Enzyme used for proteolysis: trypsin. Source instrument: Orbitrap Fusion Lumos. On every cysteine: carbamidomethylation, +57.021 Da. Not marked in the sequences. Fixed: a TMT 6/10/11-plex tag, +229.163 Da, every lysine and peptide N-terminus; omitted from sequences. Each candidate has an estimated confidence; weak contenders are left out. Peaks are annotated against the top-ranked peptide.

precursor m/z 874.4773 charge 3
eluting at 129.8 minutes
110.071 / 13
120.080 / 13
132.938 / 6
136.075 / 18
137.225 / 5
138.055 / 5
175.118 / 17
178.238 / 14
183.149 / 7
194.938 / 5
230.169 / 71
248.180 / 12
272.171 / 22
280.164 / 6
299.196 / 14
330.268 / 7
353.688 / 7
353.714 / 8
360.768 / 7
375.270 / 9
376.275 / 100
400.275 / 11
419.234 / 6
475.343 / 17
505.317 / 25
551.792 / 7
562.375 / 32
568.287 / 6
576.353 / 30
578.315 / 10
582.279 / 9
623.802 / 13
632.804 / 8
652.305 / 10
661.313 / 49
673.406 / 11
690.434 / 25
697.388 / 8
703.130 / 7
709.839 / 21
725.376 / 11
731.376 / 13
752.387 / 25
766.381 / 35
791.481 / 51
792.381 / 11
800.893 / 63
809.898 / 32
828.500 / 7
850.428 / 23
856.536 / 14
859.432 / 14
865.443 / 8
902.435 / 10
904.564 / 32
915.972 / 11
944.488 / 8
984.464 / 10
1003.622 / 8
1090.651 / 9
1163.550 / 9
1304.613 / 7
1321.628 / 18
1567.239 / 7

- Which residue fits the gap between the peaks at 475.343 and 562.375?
  The two peaks differ by 87.032; this matches serine (S), residue mass 87.032.

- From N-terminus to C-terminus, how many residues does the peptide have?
  The peptide is 19 residues long.

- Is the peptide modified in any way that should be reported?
  The answer is no.

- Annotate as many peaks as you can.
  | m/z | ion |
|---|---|
| 376.28 | y1+ |
| 230.17 | tag ion |
| 800.89 | b12-H2O++ |
| 791.48 | y5+ |
| 661.31 | b9++ |
| 766.38 | b11++ |
| 562.38 | y3+ |
| 904.56 | y6+ |
| 809.90 | b12++ |
| 690.43 | y4+ |
| 850.43 | b13-H2O++ |
| 709.84 | b10++ |
| 1321.63 | b9+ |
| 475.34 | y2+ |
| 859.43 | b13++ |
| 120.08 | immonium F |
| 623.80 | b8-H2O++ |
| 915.97 | b14++ |
| 673.41 | y4-NH3+ |
| 652.31 | b9-H2O++ |
| 902.44 | b5+ |
| 1163.55 | b7+ |
| 582.28 | b7++ |
| 632.80 | b8++ |

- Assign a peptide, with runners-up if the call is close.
  REEEEFNTGPLSVLTQSVK, very high, 99%

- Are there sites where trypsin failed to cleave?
  1, namely after R1.